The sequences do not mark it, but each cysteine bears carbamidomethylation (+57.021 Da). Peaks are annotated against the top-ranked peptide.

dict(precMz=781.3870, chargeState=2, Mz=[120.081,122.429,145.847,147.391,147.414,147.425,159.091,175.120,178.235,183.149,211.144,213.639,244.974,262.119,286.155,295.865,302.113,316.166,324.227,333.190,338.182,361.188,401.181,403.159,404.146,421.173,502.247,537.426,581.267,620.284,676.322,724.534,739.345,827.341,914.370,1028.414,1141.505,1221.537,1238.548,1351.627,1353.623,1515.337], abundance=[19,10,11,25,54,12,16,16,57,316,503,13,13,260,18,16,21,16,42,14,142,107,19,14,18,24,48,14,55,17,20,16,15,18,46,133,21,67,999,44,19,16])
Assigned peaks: 1238.55 -> y(10), 211.14 -> b(2), 183.15 -> a(2), 338.18 -> y(2), 1028.41 -> y(8), 1221.54 -> y(10)-NH3, 581.27 -> y(4), 914.37 -> y(7), 1351.63 -> y(11), 324.23 -> b(3), 1141.51 -> y(9), 676.32 -> y(11)^2+, 827.34 -> y(6), 175.12 -> y(1)
Match: PIIPINSMDQDYR
Probability: 0.99
Runners-up: none
Modified residues: none
Theoretical neutral mass: 1560.7606 Da
Explained intensity: 73%
Cleavages seen: 9 of 12
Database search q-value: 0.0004

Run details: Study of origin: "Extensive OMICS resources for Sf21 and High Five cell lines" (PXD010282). Species listed for the study: Spodoptera frugiperda and Trichoplusia ni. Experimental condition: strain: High Five; material: cells; extract: tryptic peptides, high pH reversed-phase prefractionated; method: MaxQuant Andromeda peak list, HCD FTMS. Proteins were digested with trypsin. The peak lists were processed by MaxQuant, which moves fragments of known charge to their 1+ m/z.